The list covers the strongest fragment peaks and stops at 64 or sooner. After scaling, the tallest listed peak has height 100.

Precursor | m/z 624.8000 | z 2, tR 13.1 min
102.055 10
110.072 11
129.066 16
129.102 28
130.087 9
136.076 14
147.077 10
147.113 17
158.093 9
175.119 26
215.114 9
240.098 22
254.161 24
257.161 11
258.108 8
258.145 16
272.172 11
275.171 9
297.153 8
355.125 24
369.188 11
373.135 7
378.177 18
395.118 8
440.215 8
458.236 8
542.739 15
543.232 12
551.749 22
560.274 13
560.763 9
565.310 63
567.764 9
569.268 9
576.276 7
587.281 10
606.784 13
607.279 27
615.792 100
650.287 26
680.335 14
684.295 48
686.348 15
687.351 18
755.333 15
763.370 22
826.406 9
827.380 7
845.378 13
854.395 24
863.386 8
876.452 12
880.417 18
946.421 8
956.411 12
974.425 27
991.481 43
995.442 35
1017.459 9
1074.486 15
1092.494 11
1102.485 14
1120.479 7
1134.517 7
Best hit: PRDAEDAVYGR, high
Modifications: none; Elemental formula: C52H81N17O19; Calculated monoisotopic mass: 1247.5895 Da; Precursor mass error: -3.2 ppm; Intensity explained: 45%; Protein's organism: Homo sapiens; Observed mass: 1247.585 Da; Specificity: one end was not made by the enzyme; Residues whose order the peaks leave open: A4-E5
Assignments: 615.792 = precursor-H2O^2+, 565.310 = y5, 684.295 = b6, 995.442 = y9, 175.119 = y1, 854.395 = b8, 254.161 = b2, 880.417 = y8, 755.333 = b7, 1074.486 = b10, 136.076 = Y immonium, 680.335 = y6, 369.188 = b3, 102.055 = E immonium, 158.093 = y1-NH3, 215.114 = y2-NH3, 1017.459 = b9, 569.268 = b5, 826.406 = a8, 567.764 = y10-NH3^2+, 863.386 = y8-NH3, 576.276 = y10^2+, 1134.517 = y10-NH3

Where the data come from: Sample organism: Homo sapiens. Sample details: material: sperm; extract: acid-extracted protamines, gel bands of protamine 1 and 2. Digestion protease: trypsin. The instrument was Orbitrap Fusion Lumos.